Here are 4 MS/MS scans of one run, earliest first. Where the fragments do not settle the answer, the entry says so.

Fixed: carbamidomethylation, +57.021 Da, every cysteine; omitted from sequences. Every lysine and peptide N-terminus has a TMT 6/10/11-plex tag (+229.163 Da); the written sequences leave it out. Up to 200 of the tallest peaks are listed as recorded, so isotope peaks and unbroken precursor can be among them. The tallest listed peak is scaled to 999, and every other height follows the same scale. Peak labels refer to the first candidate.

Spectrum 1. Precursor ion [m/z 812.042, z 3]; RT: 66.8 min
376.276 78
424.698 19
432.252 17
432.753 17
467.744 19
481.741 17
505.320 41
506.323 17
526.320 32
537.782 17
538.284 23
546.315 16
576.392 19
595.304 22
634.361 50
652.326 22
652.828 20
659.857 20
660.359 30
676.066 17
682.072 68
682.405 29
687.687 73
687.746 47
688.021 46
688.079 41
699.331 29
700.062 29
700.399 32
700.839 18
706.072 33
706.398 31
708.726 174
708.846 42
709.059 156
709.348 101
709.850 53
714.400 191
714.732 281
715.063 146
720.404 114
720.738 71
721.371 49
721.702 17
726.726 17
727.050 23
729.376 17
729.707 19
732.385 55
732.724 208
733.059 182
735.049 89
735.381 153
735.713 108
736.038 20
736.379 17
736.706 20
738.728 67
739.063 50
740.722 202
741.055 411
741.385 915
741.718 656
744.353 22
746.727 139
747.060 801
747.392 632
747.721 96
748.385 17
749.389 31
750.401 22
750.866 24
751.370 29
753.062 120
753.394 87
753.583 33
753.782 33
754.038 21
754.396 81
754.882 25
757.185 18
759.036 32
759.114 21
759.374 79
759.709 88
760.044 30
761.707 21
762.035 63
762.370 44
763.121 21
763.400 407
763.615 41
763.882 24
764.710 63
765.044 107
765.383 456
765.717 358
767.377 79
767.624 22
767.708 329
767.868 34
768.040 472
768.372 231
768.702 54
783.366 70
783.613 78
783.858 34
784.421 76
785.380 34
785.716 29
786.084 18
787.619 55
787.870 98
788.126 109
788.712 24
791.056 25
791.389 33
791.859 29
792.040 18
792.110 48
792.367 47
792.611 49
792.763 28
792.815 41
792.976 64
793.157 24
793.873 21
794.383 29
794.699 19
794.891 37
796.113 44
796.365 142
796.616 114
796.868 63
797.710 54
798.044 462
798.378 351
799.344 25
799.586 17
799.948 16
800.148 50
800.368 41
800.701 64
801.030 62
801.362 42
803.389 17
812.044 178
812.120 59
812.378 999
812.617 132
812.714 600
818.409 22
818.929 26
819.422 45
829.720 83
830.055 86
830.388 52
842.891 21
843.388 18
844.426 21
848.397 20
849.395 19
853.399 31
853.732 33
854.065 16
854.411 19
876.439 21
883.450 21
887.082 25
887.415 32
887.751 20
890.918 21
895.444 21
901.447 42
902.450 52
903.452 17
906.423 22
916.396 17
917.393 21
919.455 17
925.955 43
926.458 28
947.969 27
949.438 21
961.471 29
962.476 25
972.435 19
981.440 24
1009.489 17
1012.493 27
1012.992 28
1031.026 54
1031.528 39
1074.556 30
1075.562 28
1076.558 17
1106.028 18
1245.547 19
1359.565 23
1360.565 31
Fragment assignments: y1 +K (376.276), y2 +E (505.320), y3 +E (634.361), y4 +D (749.389), y5 +S[Phospho] (916.396), y9 (1359.565), b5 2+ (424.698), b6 +I (961.471), b7 +I (1074.556), b7 2+ (537.782), b10 2+ +NNN (708.846), b11 2+ +T (759.374), y5-H3PO4 (818.409), y6-H3PO4 (919.455), b3-H3PO4 (526.320), b6-H3PO4 2+ (432.252), b10-H3PO4 2+ (659.857), b12-H3PO4 2+ (793.873), b6-H3PO4 2+ iso1 (432.753), y2 iso1 (506.323), b7 2+ iso1 (538.284), b10-H3PO4 2+ iso1 (660.359), b10 2+ iso1 (709.348), b10 2+ iso2 (709.850), y5 iso1 (917.393), b6 iso1 (962.476), b7 iso1 (1075.562), b7 iso2 (1076.558), y9 iso1 (1360.565)
Call: LNS[Phospho]SHIINNNTS[Phospho]DEEK selected as M+1
Confidence: 35%
Alternatives: LNSS[Phospho]HIINNNTS[Phospho]DEEK selected as M+1 (30%)

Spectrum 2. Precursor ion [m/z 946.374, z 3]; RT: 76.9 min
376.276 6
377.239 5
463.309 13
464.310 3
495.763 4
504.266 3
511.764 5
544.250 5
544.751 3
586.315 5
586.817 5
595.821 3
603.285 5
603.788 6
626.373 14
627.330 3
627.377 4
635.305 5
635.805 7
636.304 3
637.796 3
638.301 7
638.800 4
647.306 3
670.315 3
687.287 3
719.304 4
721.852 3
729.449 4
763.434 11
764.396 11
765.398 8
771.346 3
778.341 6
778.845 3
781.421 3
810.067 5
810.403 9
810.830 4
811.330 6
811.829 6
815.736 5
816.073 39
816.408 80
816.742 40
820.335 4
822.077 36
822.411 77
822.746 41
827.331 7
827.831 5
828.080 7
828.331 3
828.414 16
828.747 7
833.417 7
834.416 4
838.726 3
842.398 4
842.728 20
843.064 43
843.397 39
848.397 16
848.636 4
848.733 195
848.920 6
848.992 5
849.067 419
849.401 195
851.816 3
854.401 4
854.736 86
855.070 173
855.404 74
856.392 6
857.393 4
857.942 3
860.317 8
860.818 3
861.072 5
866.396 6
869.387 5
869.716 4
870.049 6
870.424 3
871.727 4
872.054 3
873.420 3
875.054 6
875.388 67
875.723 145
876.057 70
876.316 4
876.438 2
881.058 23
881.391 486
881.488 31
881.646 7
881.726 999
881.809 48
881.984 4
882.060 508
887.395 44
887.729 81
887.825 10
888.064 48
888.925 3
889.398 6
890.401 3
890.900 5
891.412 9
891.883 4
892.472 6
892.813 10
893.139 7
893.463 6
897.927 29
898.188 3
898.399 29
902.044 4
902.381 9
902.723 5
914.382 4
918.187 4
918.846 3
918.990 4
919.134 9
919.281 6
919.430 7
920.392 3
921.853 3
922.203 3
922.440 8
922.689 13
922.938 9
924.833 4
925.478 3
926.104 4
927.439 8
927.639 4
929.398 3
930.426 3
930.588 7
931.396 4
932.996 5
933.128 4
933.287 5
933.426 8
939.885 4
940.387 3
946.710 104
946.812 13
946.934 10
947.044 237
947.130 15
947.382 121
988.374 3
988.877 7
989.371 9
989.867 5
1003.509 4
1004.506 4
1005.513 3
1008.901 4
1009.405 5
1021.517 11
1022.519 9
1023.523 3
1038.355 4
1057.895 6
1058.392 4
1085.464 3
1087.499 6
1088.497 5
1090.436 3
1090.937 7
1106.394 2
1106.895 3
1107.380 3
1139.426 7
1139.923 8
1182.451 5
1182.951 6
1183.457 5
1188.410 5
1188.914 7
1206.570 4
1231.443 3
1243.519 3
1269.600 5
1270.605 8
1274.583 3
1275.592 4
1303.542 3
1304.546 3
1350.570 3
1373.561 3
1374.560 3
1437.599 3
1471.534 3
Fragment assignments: y1 +K (376.276), y2 +S (463.309), y3 +Y (626.373), y4 +H (763.434), y5 +E (892.472), y6 +E (1021.517), y8 +S[Phospho]D (1303.542), b1 +F (377.239), b3 +SY (627.330), b4 +H (764.396), b5 +S[Phospho] (931.396), b6 +R (1087.499), b6 2+ (544.250), y6-H2O (1003.509), y8-H3PO4 2+ (603.285), y13-H3PO4 2+ (988.374), b5-H3PO4 (833.417), b8-H3PO4 (1269.600), b8-H3PO4 2+ (635.305), y2 iso1 (464.310), b6 2+ iso1 (544.751), y8-H3PO4 2+ iso1 (603.788), y3 iso1 (627.377), b8-H3PO4 2+ iso1 (635.805), b8-H3PO4 2+ iso2 (636.304), b4 iso1 (765.398), b5-H3PO4 iso1 (834.416), y13-H3PO4 2+ iso1 (988.877), y13-H3PO4 2+ iso2 (989.371), y13-H3PO4 2+ iso3 (989.867), y6-H2O iso1 (1004.506), y6-H2O iso2 (1005.513), y6 iso1 (1022.519), y6 iso2 (1023.523), b6 iso1 (1088.497), y8 iso1 (1304.546)
Call: FSYHS[Phospho]RS[Phospho]IS[Phospho]S[Phospho]DEEHYSK
Confidence: 65%
Alternatives: n/a

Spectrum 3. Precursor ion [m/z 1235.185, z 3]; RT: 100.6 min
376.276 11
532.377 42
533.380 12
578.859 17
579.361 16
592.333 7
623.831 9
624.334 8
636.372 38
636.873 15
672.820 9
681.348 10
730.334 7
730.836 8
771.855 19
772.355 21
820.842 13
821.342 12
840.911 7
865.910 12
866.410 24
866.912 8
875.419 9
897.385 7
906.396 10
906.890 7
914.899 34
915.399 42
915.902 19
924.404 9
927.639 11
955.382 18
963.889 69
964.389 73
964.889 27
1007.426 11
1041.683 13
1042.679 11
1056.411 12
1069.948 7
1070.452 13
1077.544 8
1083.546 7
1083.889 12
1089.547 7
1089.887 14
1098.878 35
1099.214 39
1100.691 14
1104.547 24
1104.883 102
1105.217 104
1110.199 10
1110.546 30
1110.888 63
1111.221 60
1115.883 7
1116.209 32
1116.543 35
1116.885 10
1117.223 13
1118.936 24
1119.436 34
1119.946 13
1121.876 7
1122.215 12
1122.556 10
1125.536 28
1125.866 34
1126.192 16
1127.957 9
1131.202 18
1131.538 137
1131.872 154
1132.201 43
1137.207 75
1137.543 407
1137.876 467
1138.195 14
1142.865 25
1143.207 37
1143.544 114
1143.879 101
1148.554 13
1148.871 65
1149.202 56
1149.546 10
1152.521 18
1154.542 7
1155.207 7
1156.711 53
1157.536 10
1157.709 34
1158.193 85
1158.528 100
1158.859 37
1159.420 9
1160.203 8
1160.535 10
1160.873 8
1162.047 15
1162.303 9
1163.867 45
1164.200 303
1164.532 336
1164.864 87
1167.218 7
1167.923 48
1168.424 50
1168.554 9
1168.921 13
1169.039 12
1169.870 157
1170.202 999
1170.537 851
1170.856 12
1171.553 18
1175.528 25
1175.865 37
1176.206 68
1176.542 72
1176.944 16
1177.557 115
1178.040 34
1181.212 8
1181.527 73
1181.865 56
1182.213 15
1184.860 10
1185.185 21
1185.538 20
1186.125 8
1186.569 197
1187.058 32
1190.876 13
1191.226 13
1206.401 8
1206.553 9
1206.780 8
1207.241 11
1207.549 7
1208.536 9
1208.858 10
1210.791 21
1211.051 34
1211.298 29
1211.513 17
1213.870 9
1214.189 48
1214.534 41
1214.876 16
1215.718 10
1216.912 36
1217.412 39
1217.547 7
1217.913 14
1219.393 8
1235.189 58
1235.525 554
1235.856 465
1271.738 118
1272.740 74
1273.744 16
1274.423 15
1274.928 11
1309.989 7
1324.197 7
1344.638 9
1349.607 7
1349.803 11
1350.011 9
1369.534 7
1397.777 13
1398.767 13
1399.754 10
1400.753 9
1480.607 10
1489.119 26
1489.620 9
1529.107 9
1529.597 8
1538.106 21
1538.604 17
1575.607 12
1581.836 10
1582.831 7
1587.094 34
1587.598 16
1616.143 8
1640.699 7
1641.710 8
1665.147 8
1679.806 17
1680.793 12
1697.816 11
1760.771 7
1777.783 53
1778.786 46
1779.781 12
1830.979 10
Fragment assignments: y1 +K (376.276), y2 +R (532.377), y8 (1344.638), y8 2+ (672.820), y9 2+ +D (730.334), y10 2+ +T[Phospho] (820.842), y13 2+ +GND (963.889), y17 2+ (1216.912), y18 2+ +D (1274.423), b4 (927.639), b5 +N (1041.683), b6 +D (1156.711), b6 2+ (578.859), b7 +D (1271.738), b7 2+ (636.372), b11 (1777.783), y8-H3PO4 2+ (623.831), y9-H3PO4 2+ (681.348), y10-H3PO4 2+ (771.855), y13-H3PO4 2+ (914.899), y13-NH3 2+ (955.382), y17-H3PO4 2+ (1167.923), b9-H3PO4 (1397.777), b11-H3PO4 (1679.806), b11-NH3 (1760.771), parent 3+ (1235.189), y2 iso1 (533.380), b6 2+ iso1 (579.361), y8-H3PO4 2+ iso1 (624.334), b7 2+ iso1 (636.873), y9 2+ iso1 (730.836), y10-H3PO4 2+ iso1 (772.355), y10 2+ iso1 (821.342), y13-H3PO4 2+ iso1 (915.399), y13-H3PO4 2+ iso2 (915.902), y13 2+ iso1 (964.389), y13 2+ iso2 (964.889), b5 iso1 (1042.679), b6 iso1 (1157.709), y17-H3PO4 2+ iso1 (1168.424), y17-H3PO4 2+ iso2 (1168.921), y17 2+ iso1 (1217.412), y17 2+ iso2 (1217.913), b7 iso1 (1272.740), b7 iso2 (1273.744), y18 2+ iso1 (1274.928), b11 iso1 (1778.786), b11 iso2 (1779.781)
Call: KNILNDDGS[Phospho]S[Phospho]DGNDT[Phospho]DVHS[Phospho]M[Oxidation]FDRK
Confidence: 90%
Alternatives: n/a
Chemical formula: C132[13C]12H234N37[15N]3O63P4S

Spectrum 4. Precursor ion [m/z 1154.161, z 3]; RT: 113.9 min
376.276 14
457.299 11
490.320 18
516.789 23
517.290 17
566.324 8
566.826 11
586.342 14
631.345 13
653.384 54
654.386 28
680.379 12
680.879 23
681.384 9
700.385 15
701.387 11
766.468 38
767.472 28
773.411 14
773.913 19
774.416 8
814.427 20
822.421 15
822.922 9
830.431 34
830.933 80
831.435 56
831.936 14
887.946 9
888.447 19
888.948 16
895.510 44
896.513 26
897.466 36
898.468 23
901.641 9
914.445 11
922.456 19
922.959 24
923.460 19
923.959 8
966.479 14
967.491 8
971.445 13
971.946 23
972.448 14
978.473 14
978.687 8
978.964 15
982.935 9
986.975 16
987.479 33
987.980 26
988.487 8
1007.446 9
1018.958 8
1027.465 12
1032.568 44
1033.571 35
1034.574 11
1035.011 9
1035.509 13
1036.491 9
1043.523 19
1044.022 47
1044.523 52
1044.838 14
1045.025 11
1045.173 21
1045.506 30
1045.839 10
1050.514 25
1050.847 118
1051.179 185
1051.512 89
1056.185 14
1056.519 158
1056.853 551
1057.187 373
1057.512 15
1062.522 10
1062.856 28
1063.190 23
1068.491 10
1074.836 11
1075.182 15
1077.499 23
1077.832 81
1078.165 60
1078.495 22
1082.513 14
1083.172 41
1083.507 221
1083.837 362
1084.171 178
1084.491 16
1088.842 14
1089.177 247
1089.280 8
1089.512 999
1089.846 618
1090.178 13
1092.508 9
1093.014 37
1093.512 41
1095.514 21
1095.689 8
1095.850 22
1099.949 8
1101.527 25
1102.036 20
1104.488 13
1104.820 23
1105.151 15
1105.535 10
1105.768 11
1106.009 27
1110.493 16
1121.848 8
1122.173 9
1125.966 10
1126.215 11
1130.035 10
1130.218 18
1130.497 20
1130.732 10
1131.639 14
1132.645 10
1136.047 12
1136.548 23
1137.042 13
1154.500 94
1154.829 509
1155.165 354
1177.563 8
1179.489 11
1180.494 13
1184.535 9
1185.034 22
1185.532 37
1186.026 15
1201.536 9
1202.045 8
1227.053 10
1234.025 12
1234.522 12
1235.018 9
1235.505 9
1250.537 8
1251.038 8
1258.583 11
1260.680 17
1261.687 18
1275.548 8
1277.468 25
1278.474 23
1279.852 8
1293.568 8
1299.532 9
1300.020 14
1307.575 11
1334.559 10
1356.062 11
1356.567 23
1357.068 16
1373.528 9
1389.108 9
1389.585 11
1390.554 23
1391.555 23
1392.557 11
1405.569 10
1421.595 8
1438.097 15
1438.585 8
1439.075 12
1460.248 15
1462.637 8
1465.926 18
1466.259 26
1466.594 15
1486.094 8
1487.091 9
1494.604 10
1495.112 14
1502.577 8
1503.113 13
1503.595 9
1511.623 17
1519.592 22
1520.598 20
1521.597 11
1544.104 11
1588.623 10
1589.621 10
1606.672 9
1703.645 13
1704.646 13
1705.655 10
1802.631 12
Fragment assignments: y1 +K (376.276), y2 +N (490.320), y3 +Y (653.384), y4 +I (766.468), y5 +E (895.510), y6 +H (1032.568), y6 2+ (516.789), y7 +V (1131.639), y7 2+ (566.324), y8 +E (1260.680), y9 2+ +V (680.379), y11 2+ +GE (773.411), y12 2+ +N (830.431), y13 2+ +D (887.946), y14 2+ +S[Phospho] (971.445), y16 2+ +IE (1092.508), b2 +IN (457.299), b3 +E (586.342), b4 +N (700.385), b5 +N (814.427), b8 +T[Phospho]S[Phospho]D (1277.468), b9 +I (1390.554), b10 +E (1519.592), b22 2+ (1486.094), y14-H3PO4 2+ (922.456), y15-H3PO4 2+ (986.975), y16-H3PO4 2+ (1043.523), y16-H2O 2+ (1083.507), y18-H3PO4 2+ (1184.535), b6-H3PO4 (897.466), b8-H3PO4 (1179.489), b9-NH3 (1373.528), b11-H3PO4 (1588.623), b12-H3PO4 (1703.645), y6 2+ iso1 (517.290), y7 2+ iso1 (566.826), y3 iso1 (654.386), b4 iso1 (701.387), y4 iso1 (767.472), y11 2+ iso1 (773.913), y11 2+ iso2 (774.416), y13 2+ iso1 (888.447), y13 2+ iso2 (888.948), y5 iso1 (896.513), b6-H3PO4 iso1 (898.468), y14-H3PO4 2+ iso1 (922.959), y14-H3PO4 2+ iso2 (923.460), y14-H3PO4 2+ iso3 (923.959), y14 2+ iso1 (971.946), y14 2+ iso2 (972.448), y15-H3PO4 2+ iso1 (987.479), y15-H3PO4 2+ iso2 (987.980), y15-H3PO4 2+ iso3 (988.487), y6 iso1 (1033.571), y6 iso2 (1034.574), y16-H3PO4 2+ iso1 (1044.022), y16-H3PO4 2+ iso2 (1044.523), y16-H3PO4 2+ iso3 (1045.025), y7 iso1 (1132.645), b8-H3PO4 iso1 (1180.494), y18-H3PO4 2+ iso1 (1185.034), y18-H3PO4 2+ iso2 (1185.532), y18-H3PO4 2+ iso3 (1186.026), y8 iso1 (1261.687), b8 iso1 (1278.474), b9 iso1 (1391.555), b9 iso2 (1392.557), b10 iso1 (1520.598), b10 iso2 (1521.597), b11-H3PO4 iso1 (1589.621), b12-H3PO4 iso1 (1704.646), b12-H3PO4 iso2 (1705.655)
Call: INENNT[Phospho]S[Phospho]DIES[Phospho]DNGEVEVHEIYNK
Confidence: 98%
Alternatives: n/a
Chemical formula: C130[13C]8H219N34[15N]2O61P3

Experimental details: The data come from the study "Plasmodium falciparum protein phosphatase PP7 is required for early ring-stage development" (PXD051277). The sample derives from Plasmodium falciparum 3D7. Recorded for this sample: strain: 3D7 DiCre PP7-HA:loxP; material: schizonts (saponin-lysed parasite pellet); medium: RPMI 1640 with Albumax II in human erythrocytes; extract: SMOAC phosphopeptide enrichment, basic reversed-phase fractionation; tmt channels: vehicle (DMSO) vs rapamycin-induced PP7 disruption, 5 each; fraction: fraction 4. enzyme=trypsin. Precursors were fragmented using CID; instrument: Orbitrap Eclipse.